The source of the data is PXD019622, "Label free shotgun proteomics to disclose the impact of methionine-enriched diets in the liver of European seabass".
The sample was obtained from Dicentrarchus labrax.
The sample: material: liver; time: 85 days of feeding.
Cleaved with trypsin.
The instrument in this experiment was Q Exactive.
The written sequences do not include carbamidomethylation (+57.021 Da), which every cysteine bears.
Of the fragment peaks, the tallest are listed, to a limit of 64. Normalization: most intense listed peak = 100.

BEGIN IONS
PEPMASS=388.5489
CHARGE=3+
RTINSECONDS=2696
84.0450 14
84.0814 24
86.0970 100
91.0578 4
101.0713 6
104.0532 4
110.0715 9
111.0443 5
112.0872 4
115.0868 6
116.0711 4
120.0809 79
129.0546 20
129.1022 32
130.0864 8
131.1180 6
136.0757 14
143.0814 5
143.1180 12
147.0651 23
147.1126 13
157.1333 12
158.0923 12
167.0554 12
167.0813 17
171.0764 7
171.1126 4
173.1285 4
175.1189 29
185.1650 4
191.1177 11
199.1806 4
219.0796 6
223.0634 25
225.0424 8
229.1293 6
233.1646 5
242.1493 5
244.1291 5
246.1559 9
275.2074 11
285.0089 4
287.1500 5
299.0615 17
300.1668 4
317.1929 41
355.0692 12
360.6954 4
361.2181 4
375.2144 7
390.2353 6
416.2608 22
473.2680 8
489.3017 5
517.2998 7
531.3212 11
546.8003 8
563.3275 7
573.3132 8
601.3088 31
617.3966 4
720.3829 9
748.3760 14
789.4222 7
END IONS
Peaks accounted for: 84.05: immonium E-18, 112.09: immonium R-17, 120.08: immonium F, 158.09: y1-17, 175.12: y1, 191.12: a2, 229.13: y2-17, 242.15: int VAA, 246.16: y2, 300.17: y3-17, 317.19: y3, 375.21: b3, 416.26: y4, 473.27: y8^2+, 546.80: y9^2+, 563.33: y5, 573.31: a5, 601.31: b5, 720.38: a6, 748.38: b6, 789.42: y7
Best candidate: AFRPEFVAAR
Estimated confidence: confident
Modified residues: none; Molecular formula: C54H82N16O13; Calculated monoisotopic mass: 1162.6247 Da; Error: +0.1 ppm; Intensity explained: 40%; Cleavages seen: 8 of 9; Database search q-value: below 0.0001; Order taken from the database: P4-E5